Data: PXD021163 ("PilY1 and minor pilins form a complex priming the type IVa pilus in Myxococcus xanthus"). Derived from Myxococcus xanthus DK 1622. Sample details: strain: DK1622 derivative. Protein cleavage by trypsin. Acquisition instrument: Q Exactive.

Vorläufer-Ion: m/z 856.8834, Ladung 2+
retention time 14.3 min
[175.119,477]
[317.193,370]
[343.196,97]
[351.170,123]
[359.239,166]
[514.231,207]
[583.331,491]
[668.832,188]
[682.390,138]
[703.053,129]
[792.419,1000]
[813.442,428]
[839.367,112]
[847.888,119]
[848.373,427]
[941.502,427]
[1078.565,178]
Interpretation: C[Carbamidomethyl]SEGNSHQMVSHALR
Chance of being right: 99%
Alternatives: nothing close
Modifications: carbamidomethylation on C1
Chemical formula: C67H109N25O24S2
Calculated mass: 1711.7519 Da
Error: +0.2 ppm
Explained intensity: 57%
Protein's organism: Myxococcus xanthus
Order not shown by the fragments: C1-E3, G4-S6, M9-V10, S11-H12, A13-L14
Fragment assignments: 175.12 (y(1)), 359.24 (y(3)), 583.33 (y(5)), 668.83 (y(12)(2+)), 813.44 (y(7)), 847.89 (prec-18(2+)), 848.37 (prec-17(2+)), 941.50 (y(8)), 1078.57 (y(9))